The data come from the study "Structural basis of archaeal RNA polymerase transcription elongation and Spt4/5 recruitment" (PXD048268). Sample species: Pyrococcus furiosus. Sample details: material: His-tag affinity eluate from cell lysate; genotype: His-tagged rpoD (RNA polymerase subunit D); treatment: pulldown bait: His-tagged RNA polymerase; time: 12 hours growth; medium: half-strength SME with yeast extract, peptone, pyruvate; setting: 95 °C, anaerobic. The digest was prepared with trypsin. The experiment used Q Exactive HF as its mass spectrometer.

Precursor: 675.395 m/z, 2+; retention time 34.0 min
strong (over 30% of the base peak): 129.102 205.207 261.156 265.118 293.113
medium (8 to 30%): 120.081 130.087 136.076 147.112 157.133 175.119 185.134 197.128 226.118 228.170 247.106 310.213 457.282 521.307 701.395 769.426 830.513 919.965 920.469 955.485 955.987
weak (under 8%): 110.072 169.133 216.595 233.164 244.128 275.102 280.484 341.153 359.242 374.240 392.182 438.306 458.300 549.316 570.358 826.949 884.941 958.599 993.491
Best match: EYVKPVLFINK
Confidence in the match: 99%
Mods: none
Theoretical neutral mass: 1348.7755 Da
Explained intensity: 55%
Cleavages seen: 7 of 10
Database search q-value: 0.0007
Neutral mass: 1348.775 Da
Stretches of unproven order: E1-Y2, P5-L7
Peak assignments: y1 147.11 | y2 261.16 | y3 374.24 | y4 521.31 | y7 830.51 | y8 958.60 | b2 293.11 | b3 392.18 | y1-H2O 129.10 | y1-NH3 130.09 | y2-NH3 244.13 | b2-H2O 275.10 | a2 265.12 | int(PVL) 310.21 | int(KPVL) 438.31 | int(PVLF) 457.28 | Imm-F 120.08 | Imm-Y 136.08